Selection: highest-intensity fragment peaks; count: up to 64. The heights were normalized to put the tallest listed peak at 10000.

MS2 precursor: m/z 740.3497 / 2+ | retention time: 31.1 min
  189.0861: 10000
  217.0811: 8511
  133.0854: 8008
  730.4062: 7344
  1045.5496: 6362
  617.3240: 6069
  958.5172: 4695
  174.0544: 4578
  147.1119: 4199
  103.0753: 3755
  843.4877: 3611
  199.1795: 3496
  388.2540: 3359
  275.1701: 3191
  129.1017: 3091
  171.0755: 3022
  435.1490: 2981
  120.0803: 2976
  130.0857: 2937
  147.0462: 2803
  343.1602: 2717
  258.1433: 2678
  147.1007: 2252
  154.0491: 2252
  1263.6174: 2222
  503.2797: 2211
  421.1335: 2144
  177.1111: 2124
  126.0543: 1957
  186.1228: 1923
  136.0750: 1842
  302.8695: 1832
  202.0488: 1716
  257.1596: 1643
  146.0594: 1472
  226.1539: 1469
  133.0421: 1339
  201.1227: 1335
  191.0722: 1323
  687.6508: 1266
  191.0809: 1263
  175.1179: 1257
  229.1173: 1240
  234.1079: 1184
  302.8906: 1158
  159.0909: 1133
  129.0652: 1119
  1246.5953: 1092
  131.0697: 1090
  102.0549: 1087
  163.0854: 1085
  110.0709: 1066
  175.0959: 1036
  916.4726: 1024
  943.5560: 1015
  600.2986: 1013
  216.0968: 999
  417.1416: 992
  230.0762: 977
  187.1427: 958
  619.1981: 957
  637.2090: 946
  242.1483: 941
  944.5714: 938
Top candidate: SEW(+31.99)SDLLNDLQK
Certainty: fairly high
Not ruled out: none found
Modifications: dioxidation on W3
Formula: C63H98N16O25
Precursor mass error: -2.7 ppm
Intensity explained: 58%
Taxon: Mus musculus
Neutral mass: 1478.685 Da
Stretches of unproven order: S1-E2
Labelled peaks: 102.0549 = Imm-E, 129.1017 = y1-H2O, 130.0857 = y1-NH3, 147.1119 = y1, 159.0909 = Imm-W, 189.0861 = a2, 201.1227 = int(DL-CO), 217.0811 = b2, 229.1173 = int(DL), 230.0762 = int(ND), 242.1483 = int(LQ), 257.1596 = y2-H2O, 258.1433 = y2-NH3, 275.1701 = y2, 343.1602 = int(LND), 388.2540 = y3, 417.1416 = b3-H2O, 421.1335 = int(W(+31.99)SD), 435.1490 = b3, 503.2797 = y4, 600.2986 = y5-NH3, 617.3240 = y5, 619.1981 = b5-H2O, 637.2090 = b5, 730.4062 = y6, 843.4877 = y7, 958.5172 = y8, 1045.5496 = y9, 1246.5953 = y10-NH3, 1263.6174 = y10

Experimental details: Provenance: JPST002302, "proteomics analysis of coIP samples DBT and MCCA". This sample is of Mus musculus origin. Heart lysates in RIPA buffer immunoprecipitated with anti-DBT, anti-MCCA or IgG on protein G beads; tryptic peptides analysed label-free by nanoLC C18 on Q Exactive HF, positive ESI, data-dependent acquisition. The sample: treatment: anti-DBT antibody pull-down. The proteins had been digested by trypsin. Acquired with HCD fragmentation.